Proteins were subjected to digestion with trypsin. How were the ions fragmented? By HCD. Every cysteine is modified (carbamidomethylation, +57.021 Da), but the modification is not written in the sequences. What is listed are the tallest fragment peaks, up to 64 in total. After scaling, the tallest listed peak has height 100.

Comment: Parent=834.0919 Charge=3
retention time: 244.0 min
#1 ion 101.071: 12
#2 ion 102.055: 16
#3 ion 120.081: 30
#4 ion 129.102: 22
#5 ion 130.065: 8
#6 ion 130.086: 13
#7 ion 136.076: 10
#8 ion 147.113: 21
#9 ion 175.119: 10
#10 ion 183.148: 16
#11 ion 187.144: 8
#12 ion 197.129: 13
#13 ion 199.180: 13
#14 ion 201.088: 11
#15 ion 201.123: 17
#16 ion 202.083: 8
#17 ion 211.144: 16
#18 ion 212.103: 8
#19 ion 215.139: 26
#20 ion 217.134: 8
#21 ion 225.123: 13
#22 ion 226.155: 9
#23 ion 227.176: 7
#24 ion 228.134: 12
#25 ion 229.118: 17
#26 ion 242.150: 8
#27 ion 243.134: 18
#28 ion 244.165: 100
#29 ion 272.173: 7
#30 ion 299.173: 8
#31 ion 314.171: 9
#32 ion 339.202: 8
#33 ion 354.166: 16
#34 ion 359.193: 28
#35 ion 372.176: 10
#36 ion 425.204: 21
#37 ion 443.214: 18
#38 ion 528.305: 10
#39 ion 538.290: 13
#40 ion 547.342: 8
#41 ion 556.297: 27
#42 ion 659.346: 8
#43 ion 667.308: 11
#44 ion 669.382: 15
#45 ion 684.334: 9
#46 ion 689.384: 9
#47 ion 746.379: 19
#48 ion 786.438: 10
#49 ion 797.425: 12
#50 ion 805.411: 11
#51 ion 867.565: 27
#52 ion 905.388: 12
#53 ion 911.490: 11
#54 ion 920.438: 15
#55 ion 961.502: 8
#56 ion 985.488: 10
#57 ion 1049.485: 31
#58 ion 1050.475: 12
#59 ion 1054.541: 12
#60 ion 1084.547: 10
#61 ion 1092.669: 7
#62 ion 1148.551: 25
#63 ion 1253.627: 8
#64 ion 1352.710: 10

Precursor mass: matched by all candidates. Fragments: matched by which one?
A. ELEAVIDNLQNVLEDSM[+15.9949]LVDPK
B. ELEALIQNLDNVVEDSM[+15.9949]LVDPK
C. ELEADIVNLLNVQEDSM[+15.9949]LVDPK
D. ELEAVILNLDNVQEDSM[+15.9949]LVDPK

Result: B, ELEALIQNLDNVVEDSM[+15.9949]LVDPK. A count of matched b and y ions gives 9 for A, 15 for B, 9 for C and 9 for D.

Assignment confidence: 99%
Ion assignments:
mz,ion
101.071,imm. Q
102.055,a1+
129.102,y1-H2O+
130.086,y1-NH3+
147.113,y1+
199.180,internal-LI-CO
201.088,internal-EA
201.123,internal-LD-CO
215.139,a2+
225.123,b2-H2O+
226.155,y2-H2O+
227.176,internal-LI
228.134,internal-NL
229.118,internal-LD
242.150,internal-IQ
243.134,b2+
244.165,y2+
314.171,internal-LEA
354.166,b3-H2O+
359.193,y3+
372.176,b3+
425.204,b4-H2O+
443.214,b4+
528.305,a5+
538.290,b5-H2O+
556.297,b5+
669.382,b6+
805.411,y7+
911.490,b8+
920.438,y8+
985.488,y9-CH4SO+
1049.485,y9+
1084.547,y10-CH4SO+
1148.551,y10+
1253.627,b11+
1352.710,b12+